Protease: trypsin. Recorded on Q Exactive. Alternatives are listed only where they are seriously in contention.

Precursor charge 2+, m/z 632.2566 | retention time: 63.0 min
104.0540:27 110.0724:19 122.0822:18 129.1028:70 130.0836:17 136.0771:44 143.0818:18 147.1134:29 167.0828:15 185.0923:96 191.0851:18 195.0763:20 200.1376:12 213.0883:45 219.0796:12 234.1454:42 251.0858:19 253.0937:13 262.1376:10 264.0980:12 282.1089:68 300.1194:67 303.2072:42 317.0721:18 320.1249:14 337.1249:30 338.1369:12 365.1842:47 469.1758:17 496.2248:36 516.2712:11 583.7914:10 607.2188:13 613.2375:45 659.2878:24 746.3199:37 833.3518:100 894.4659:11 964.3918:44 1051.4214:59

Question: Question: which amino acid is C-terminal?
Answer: The residue is lysine (K).

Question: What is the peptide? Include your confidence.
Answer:
1. DPSMSSYMMSK, secure, 99%

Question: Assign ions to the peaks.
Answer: 104.0540: M immonium, 129.1028: y1-18, 136.0771: Y immonium, 147.1134: y1, 185.0923: a2, 191.0851: internal-SM-28, 195.0763: b2-18, 213.0883: b2, 219.0796: internal-SM, 234.1454: y2, 282.1089: b3-18, 300.1194: b3, 320.1249: internal-SSY-18, 338.1369: internal-SSY, 365.1842: y3, 469.1758: internal-MSSY, 496.2248: y4, 659.2878: y5, 746.3199: y6, 833.3518: y7, 964.3918: y8, 1051.4214: y9